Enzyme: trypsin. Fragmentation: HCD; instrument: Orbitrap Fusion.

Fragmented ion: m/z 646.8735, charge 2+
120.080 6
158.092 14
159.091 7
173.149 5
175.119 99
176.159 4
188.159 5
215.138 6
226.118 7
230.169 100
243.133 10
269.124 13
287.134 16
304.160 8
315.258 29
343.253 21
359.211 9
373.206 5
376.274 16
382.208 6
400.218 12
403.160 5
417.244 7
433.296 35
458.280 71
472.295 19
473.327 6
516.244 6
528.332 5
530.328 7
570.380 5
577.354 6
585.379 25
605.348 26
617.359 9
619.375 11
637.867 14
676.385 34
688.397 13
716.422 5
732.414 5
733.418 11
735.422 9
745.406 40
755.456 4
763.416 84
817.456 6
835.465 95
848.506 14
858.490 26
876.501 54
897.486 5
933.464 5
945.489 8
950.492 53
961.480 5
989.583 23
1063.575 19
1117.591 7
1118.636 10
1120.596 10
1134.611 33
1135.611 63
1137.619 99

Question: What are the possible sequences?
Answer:
1. [+229.1629]-IDFASLLER: 0.99

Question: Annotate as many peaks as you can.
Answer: 230.17 [tag ion], 175.12 [y1], 835.47 [y7], 763.42 [b5], 458.28 [b2], 876.50 [b6], 950.49 [y8], 745.41 [b5-18], 676.39 [b4], 315.26 [a1], 858.49 [b6-18], 605.35 [b3], 989.58 [b7], 343.25 [b1], 287.13 [y2-17], 848.51 [a6], 158.09 [y1-17], 637.87 [prec-18^2], 688.40 [y6], 400.22 [y3-17], 243.13 [internal-LE], 1118.64 [b8], 735.42 [a5], 617.36 [y5], 304.16 [y2], 530.33 [y4], 417.24 [y3], 577.35 [a3], 120.08 [immonium F], 817.46 [y7-18], 215.14 [internal-LE-28], 933.46 [y8-17]

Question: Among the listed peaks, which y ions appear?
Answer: y1, y2, y3, y4, y5, y6, y7 and y8.

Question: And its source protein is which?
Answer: Klaroid protein (koi, A0A0B4KEE4), residues 547 to 555; the same sequence is also encoded elsewhere (other genes: 1).